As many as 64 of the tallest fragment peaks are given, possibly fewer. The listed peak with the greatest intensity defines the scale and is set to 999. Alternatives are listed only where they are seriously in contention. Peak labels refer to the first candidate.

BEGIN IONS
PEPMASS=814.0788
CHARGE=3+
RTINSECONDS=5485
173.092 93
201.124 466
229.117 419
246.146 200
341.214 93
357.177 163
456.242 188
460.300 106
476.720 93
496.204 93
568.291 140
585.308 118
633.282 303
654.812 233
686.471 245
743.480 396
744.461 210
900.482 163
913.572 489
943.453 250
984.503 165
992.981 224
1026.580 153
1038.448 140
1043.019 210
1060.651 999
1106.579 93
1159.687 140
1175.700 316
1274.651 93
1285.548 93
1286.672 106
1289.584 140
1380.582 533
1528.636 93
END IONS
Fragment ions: 743.480 y(7), 913.572 y(9) +GL, 1060.651 y(10) +F, 1175.700 y(11) +D, 943.453 y(18)^2, 1106.579 y(21)^2 +QVV, 229.117 b(2) +DL, 357.177 b(3) +Q, 456.242 b(4) +V, 1380.582 b(13), 984.503 y(19)-NH3^2, 201.124 a(2), 173.092 int(AT)
Interpretation: DLQVVSSNVGVEDFGLGLLLATR plus a calcium ion in place of two protons (+37.947 Da), site not determined (0.40); another sequence or form (0.60)
Neutral mass: 2439.215 Da

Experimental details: Species in the dataset: Pan troglodytes and Pongo pygmaeus. Experimental condition: material: sperm cells. Protease used: trypsin. The peptides were measured on Orbitrap Fusion.